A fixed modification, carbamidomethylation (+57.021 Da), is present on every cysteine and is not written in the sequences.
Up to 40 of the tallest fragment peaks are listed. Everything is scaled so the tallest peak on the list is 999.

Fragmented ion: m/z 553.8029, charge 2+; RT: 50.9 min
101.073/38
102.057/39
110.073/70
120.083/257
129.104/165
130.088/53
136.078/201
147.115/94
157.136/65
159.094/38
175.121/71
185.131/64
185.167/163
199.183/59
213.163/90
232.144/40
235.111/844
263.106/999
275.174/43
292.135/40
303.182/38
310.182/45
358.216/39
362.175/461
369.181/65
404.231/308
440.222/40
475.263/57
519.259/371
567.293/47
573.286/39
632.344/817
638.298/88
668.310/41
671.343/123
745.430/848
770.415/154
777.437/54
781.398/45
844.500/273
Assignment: DFVIIDTAGR
How sure: 0.99
Other possibilities: none
Explained intensity: 76%
Cleavages seen: 8 of 9
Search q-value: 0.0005
Measured neutral mass: 1105.591 Da
Assigned peaks: 120.083 imm F, 175.121 y1, 185.167 VI-CO internal, 213.163 VI internal, 232.144 y2, 235.111 a2, 263.106 b2, 303.182 y3, 362.175 b3, 404.231 y4, 475.263 b4, 519.259 y5, 632.344 y6, 745.430 y7, 844.500 y8

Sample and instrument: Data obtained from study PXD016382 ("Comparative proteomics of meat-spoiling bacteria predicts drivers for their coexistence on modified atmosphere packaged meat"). The sample: material: bacterial cells; medium: meat simulation medium; time: exponential growth phase. The proteins had been digested by trypsin. Spectra from Q Exactive HF-X, fragmentation method HCD.